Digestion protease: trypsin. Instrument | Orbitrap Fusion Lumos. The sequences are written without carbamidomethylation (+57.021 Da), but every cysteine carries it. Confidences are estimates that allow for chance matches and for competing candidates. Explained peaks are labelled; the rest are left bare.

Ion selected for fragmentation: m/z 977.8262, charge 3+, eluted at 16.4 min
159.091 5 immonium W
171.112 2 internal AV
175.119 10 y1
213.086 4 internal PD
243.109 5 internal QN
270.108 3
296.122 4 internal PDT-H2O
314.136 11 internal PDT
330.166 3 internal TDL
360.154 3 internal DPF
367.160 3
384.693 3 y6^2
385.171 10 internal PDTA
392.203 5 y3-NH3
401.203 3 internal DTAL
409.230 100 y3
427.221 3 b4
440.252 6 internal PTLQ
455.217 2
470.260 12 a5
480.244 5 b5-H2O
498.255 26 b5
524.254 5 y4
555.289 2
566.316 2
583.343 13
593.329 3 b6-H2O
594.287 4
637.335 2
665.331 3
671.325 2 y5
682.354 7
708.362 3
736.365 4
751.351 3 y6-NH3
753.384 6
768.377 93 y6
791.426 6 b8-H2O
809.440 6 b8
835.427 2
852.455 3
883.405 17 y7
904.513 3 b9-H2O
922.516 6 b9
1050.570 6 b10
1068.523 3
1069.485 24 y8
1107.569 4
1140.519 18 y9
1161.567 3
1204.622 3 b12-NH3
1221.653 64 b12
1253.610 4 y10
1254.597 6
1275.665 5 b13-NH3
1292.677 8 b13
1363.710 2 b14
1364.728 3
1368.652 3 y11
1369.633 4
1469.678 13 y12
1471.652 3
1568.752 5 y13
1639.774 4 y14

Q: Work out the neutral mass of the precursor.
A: (m/z − 1.00728) × 3 = 2930.457 Da.

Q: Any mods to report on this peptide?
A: Negative.

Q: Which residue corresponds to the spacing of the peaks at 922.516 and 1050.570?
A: That is a gap of 128.054, so it matches glutamine (Q) (residue mass 128.059).

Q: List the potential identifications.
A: LPDTALPTLQNGAAVTDLAWDPFDPHR
Probability: 0.99
Could also be: n/a

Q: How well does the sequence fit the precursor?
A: With a calculated m/z of 977.8260, the error comes to +0.2 ppm.

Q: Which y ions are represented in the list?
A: y1, y3, y4, y5, y6, y7, y8, y9, y10, y11, y12, y13 and y14.

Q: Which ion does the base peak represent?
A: The peak at m/z 409.230 comes from y3, that is, the last 3 residues (PHR), charge 1+.